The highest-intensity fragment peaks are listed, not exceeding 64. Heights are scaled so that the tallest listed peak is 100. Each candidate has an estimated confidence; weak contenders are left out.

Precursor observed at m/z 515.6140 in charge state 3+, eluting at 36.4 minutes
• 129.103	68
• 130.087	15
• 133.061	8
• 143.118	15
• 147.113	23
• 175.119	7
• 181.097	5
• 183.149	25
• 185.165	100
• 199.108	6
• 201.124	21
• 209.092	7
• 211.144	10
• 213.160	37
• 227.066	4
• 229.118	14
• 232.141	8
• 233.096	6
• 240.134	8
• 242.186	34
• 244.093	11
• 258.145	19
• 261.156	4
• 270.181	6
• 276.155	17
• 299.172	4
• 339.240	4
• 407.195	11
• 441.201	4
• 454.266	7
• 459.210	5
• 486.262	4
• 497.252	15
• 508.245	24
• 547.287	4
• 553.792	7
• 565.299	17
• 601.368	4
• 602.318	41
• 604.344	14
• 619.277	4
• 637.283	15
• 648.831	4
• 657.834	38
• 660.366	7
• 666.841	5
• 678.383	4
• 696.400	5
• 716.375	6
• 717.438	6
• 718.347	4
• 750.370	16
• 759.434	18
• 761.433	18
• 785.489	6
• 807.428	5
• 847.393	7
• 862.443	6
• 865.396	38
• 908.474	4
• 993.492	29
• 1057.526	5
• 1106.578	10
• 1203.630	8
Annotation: 147.113 -> y1 +K; 276.155 -> y2 +E; 407.195 -> y3 +M; 508.245 -> y4 +T; 637.283 -> y5 +E; 750.370 -> y6 +I; 865.396 -> y7 +D; 993.492 -> y8 +K; 497.252 -> y8^2+; 1106.578 -> y9 +L; 553.792 -> y9^2+; 1203.630 -> y10 +P; 602.318 -> y10^2+; 666.841 -> y11^2+ +E; 716.375 -> y12^2+ +V; 213.160 -> b2 +IV; 129.103 -> y1-H2O; 130.087 -> y1-NH3; 258.145 -> y2-H2O; 619.277 -> y5-H2O; 847.393 -> y7-H2O; 657.834 -> y11-H2O^2+; 185.165 -> a2; 183.149 -> internal PL-CO; 201.124 -> internal VE-CO; 211.144 -> internal PL; 229.118 -> internal VE; 233.096 -> internal TM; 242.186 -> internal LK; 339.240 -> internal PLK; 454.266 -> internal PLKD; 459.210 -> internal DIET
Shortlist:
1. IVEPLKDIETMEK [confident]
Modified residues: none
Chemical formula: C68H117N15O23S
Monoisotopic mass: 1543.8167 Da
Precursor mass error: +2.2 ppm
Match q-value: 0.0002
Measured neutral mass: 1543.820 Da

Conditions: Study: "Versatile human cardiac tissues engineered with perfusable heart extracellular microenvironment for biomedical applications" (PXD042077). The sample is from Sus scrofa domesticus. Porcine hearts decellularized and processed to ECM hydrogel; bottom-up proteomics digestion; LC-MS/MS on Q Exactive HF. Sample conditions: material: decellularized heart extracellular matrix hydrogel. Proteolytic enzyme: trypsin. MS instrument: Q Exactive HF | fragmentation: HCD.